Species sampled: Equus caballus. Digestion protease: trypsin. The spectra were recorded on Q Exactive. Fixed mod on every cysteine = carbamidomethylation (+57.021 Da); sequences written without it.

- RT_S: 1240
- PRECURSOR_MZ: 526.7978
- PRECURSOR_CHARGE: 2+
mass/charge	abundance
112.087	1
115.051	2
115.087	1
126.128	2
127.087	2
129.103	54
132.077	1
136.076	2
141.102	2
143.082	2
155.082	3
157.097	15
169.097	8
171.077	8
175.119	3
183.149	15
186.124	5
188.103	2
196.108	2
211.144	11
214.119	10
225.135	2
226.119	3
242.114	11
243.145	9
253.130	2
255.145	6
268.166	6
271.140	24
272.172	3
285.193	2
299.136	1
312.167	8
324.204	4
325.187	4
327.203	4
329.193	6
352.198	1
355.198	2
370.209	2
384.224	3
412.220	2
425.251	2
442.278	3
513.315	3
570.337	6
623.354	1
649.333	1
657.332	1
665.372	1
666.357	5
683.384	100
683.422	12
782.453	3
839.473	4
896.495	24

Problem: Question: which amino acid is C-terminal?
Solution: R, that is, arginine.

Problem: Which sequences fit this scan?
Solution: GVGGVP[Oxidation]GALGPR - probable, 90%

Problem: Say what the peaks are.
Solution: y7 at 683.384, a2 at 129.103, y10 at 896.495, b4 at 271.140, b2 at 157.097, int P[Oxidation]GA at 242.114, b3 at 214.119, a4 at 243.145, int P[Oxidation]G at 171.077, y3-17 at 312.167, int LGP at 268.166, y2-17 at 255.145, y6 at 570.337, y3 at 329.193, a3 at 186.124, y7-17 at 666.357, y9 at 839.473, y1 at 175.119, y5 at 513.315, y4 at 442.278, int GP at 155.082, y2 at 272.172, y8 at 782.453, int P[Oxidation]G-28 at 143.082, int P[Oxidation]GAL at 355.198, y4-17 at 425.251, int GP-28 at 127.087, b3-18 at 196.108, int GG at 115.051, b4-18 at 253.130, int P[Oxidation]GALG at 412.220, b5 at 370.209, Imm-R-17 at 112.087, b5-18 at 352.198

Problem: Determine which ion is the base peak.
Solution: m/z 683.384 corresponds to y7, i.e. the last 7 residues (PGALGPR), charge 1+.

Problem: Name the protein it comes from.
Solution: Collagen type VIII alpha 1 chain (COL8A1, A0A9L0R2P1), residues 355 to 366.

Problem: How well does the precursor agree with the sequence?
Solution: The computed m/z is 526.7960; the error is therefore +3.4 ppm.

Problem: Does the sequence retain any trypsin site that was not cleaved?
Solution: Missed sites: 0.